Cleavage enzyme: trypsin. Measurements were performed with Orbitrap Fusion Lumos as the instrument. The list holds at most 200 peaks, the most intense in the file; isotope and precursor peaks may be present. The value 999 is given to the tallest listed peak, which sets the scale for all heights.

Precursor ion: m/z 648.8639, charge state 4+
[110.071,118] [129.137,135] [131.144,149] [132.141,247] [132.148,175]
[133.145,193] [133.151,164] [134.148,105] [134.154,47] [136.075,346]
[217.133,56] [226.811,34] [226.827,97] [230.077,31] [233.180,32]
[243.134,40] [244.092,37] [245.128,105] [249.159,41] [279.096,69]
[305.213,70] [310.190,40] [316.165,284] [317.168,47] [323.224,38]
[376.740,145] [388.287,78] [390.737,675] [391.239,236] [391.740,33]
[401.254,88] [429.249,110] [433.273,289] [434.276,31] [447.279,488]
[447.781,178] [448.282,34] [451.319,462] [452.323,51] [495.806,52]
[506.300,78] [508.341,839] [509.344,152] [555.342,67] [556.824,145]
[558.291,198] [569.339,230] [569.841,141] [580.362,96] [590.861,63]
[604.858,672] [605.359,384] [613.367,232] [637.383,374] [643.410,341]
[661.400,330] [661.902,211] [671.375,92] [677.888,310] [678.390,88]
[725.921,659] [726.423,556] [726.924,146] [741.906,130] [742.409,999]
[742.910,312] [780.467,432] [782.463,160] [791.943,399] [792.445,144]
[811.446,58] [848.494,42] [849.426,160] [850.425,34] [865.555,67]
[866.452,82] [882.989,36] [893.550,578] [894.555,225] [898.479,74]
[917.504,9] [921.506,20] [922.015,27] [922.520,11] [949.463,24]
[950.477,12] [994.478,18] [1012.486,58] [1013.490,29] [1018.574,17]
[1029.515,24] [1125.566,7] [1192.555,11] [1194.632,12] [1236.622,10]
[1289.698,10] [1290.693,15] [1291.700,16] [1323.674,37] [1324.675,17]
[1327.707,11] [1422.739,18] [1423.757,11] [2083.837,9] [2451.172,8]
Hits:
- (tmtpro)-QPLHIPFAIELYDNEGK(tmtpro), 99%
Modifications: a TMTpro tag on the N-terminus and a TMTpro tag on K17 | Bond coverage: 15 of 16 | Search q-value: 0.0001 | Precursor neutral mass: 2591.426 Da
Interpreted peaks: immonium H (110.071), reporter ion (129.137), reporter ion (131.144), reporter ion (132.141), reporter ion (132.148), reporter ion (133.145), reporter ion (133.151), reporter ion (134.148), reporter ion (134.154), immonium Y (136.075), PF-28 internal (217.133), DN internal (230.077), IE internal (243.134), NE internal (244.092), PF internal (245.128), YD internal (279.096), tag ion (305.213), y3-18^2+ (310.190), PFA internal (316.165), PFA internal 13C (317.168), b4^2+ (390.737), b4^2+ 13C (391.239), b4^2+ 13C2 (391.740), IPFA internal (429.249), b1 (433.273), b1 13C (434.276), b5^2+ (447.279), b5^2+ 13C (447.781), b5^2+ 13C2 (448.282), y1 (451.319), y1 13C (452.323), b6^2+ (495.806), y2 (508.341), y2 13C (509.344), PFAIE internal (558.291), b7^2+ (569.339), b7^2+ 13C (569.841), b8^2+ (604.858), b8^2+ 13C (605.359), y3 (637.383), b3 (643.410), b9^2+ (661.400), b9^2+ 13C (661.902), PFAIEL internal (671.375), b10^2+ (725.921), b10^2+ 13C (726.423), b10^2+ 13C2 (726.924), b4 (780.467), b11^2+ (782.463), y5-17 (849.426), y5-17 13C (850.425), a5 (865.555), y5 (866.452), b5 (893.550), b5 13C (894.555), y13-17^2+ (898.479), b13^2+ (921.506), b13^2+ 13C (922.015), b13^2+ 13C2 (922.520), y6-17 (1012.486), y6-17 13C (1013.490), y6 (1029.515), y7-17 (1125.566)